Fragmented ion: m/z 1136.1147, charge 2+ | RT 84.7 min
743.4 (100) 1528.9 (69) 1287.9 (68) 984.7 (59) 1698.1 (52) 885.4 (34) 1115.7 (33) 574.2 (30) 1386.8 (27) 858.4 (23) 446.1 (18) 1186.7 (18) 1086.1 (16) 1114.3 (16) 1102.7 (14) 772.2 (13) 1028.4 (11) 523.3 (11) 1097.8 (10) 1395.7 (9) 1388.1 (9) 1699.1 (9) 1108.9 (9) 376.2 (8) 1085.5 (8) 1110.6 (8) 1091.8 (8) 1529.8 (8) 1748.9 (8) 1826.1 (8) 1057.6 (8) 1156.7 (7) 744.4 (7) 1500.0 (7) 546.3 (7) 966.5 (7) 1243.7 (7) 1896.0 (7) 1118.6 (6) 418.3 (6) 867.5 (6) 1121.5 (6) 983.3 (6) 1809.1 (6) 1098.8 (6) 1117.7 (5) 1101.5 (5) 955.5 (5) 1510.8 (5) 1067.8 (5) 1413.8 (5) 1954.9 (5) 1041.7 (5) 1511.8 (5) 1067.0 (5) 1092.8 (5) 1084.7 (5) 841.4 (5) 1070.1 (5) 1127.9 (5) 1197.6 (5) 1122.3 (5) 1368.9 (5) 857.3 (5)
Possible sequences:
1. [TMT6plex]-SEQPTLVTASK[Acetyl]DGYFK[TMT6plex] - very high
Chemical formula: C97[13C]8H165N21[15N]2O32
Error: -2.3 ppm
Cleavages seen: 13 of 15
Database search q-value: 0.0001
From protein: WD repeat-containing protein 75 (WDR75, Q8IWA0)
Location: 456-471
Measured neutral mass: 2270.215 Da
Fragment assignments: 376.2 [y1], 523.3 [y2], 743.4 [y4], 858.4 [y5], 1028.4 [y6], 1115.7 [y7], 1186.7 [y8], 1287.9 [y9], 1386.8 [y10], 1698.1 [y13], 1826.1 [y14], 1954.9 [y15], 446.1 [b2], 574.2 [b3], 772.2 [b5], 885.4 [b6], 984.7 [b7], 1085.5 [b8], 1156.7 [b9], 1243.7 [b10], 1413.8 [b11], 1528.9 [b12], 1748.9 [b14], 1896.0 [b15], 841.4 [y5-NH3], 1809.1 [y14-NH3], 867.5 [b6-H2O], 966.5 [b7-H2O], 1395.7 [b11-H2O], 1510.8 [b12-H2O], 418.3 [a2], 546.3 [a3], 857.3 [a6], 1057.6 [a8], 1529.8 [b12 isotope], 1699.1 [y13 isotope]

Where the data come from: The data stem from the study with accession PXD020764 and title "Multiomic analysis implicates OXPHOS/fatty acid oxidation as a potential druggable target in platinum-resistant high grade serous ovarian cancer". The sample was sourced from Homo sapiens. Sample conditions: material: cells; health: high grade serous ovarian cancer; extract: acetyl-lysine peptide enrichment (acetylome); multiplexed conditions: cell line pairs (platinum-sensitive and resistant), carboplatin 8 h, 24 h or vehicle, plus bridge channel. The proteins were cleaved with trypsin. The spectra come from Orbitrap Fusion, and fragmentation was by CID. MS2 resolution: low (0.5 m/z tolerance).